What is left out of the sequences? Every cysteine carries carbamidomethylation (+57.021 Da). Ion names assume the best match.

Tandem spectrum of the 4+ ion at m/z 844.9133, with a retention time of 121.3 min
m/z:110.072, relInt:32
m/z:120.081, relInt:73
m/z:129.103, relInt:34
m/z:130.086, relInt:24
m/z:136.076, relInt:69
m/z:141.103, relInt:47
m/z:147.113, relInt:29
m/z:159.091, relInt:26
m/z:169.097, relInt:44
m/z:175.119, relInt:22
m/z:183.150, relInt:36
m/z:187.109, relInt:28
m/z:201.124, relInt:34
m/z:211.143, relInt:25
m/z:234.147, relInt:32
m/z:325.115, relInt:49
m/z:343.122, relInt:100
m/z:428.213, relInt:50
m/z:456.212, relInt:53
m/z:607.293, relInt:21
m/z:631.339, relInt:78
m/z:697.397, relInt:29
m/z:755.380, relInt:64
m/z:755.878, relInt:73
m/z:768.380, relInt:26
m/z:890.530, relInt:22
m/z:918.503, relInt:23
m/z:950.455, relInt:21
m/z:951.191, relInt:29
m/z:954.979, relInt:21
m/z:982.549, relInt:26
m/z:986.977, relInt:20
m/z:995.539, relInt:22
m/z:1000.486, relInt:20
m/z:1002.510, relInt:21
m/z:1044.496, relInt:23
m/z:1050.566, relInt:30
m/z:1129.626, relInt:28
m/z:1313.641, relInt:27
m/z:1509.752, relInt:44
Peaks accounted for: 147.113 = y1 +K, 631.339 = y6, 1313.641 = y12, 1509.752 = y14 +PV, 755.380 = y14^2, 1000.486 = y19^2, 343.122 = b4, 456.212 = b5 +L, 129.103 = y1-18, 130.086 = y1-17, 325.115 = b4-18, 428.213 = a5, 110.072 = imm. H, 136.076 = imm. Y, 755.878 = y14^2 M+1
Best hit: Q(-nh3)SSGLYSLSSVVSVTSSSQPVTCNVAHPATNTK (doubtful)
Neutral mass: 3375.624 Da

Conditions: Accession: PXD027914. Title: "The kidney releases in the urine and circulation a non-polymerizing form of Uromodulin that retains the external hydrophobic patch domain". Species sampled: Homo sapiens. Sample details: material: urine; method: Orbitrap Exploris 480, FAIMS 3 compensation voltages, 180 min gradient. The digestion used trypsin. Which fragmentation method? HCD.